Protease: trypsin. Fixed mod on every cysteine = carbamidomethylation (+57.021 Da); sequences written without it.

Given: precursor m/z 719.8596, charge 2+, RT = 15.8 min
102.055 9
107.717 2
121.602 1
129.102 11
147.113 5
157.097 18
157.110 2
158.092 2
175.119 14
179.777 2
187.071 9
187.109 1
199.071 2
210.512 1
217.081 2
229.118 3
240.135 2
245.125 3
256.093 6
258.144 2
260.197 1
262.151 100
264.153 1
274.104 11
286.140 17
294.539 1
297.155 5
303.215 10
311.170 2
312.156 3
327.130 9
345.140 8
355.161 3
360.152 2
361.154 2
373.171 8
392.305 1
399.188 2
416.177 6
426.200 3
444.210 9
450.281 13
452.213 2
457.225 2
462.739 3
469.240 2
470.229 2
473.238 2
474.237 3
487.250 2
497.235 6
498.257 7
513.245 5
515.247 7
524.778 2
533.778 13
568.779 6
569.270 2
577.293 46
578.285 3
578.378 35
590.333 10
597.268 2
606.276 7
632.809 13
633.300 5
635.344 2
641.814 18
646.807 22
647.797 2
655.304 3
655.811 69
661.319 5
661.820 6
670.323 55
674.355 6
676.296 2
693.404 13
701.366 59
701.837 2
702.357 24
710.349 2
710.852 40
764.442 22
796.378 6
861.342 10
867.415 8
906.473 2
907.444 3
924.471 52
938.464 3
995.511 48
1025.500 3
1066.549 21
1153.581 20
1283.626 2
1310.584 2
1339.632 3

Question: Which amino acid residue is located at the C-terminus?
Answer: Lysine, K.

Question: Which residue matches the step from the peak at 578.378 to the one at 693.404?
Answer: Measured gap 115.026 versus residue mass 115.027: a match to aspartate (D).

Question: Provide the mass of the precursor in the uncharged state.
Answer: Evaluating 2 × (m/z − 1.00728) gives 1437.705 Da.

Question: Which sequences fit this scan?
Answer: VGESAACADKFRK
Estimated confidence: 0.99

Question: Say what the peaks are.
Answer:
147.113 → y1+
303.215 → y2+
450.281 → y3+
578.378 → y4+
693.404 → y5+
764.442 → y6+
924.471 → y7+
462.739 → y7++
995.511 → y8+
498.257 → y8++
1066.549 → y9+
533.778 → y9++
1153.581 → y10+
577.293 → y10++
641.814 → y11++
1339.632 → y12+
670.323 → y12++
157.097 → b2+
286.140 → b3+
373.171 → b4+
444.210 → b5+
515.247 → b6+
861.342 → b9+
646.807 → b12++
907.444 → y7-NH3+
568.779 → y10-NH3++
632.809 → y11-H2O++
633.300 → y11-NH3++
661.319 → y12-H2O++
355.161 → b4-H2O+
426.200 → b5-H2O+
497.235 → b6-H2O+
129.102 → a2+
258.144 → a3+
487.250 → a6+
710.852 → precursor-H2O++
187.071 → int. GE
199.071 → int. ES-H2O
217.081 → int. ES
256.093 → int. GES-H2O
274.104 → int. GES
345.140 → int. GESA
102.055 → immonium E
661.820 → y12-H2O++ iso1

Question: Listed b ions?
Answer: b2, b3, b4, b5, b6, b9 and b12.

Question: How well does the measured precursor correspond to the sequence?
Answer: By calculation the m/z is 719.8590, which means an error of +0.8 ppm.

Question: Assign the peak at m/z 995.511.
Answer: That peak, m/z 995.511, is y8+: the last 8 residues (ACADKFRK), charge 1+.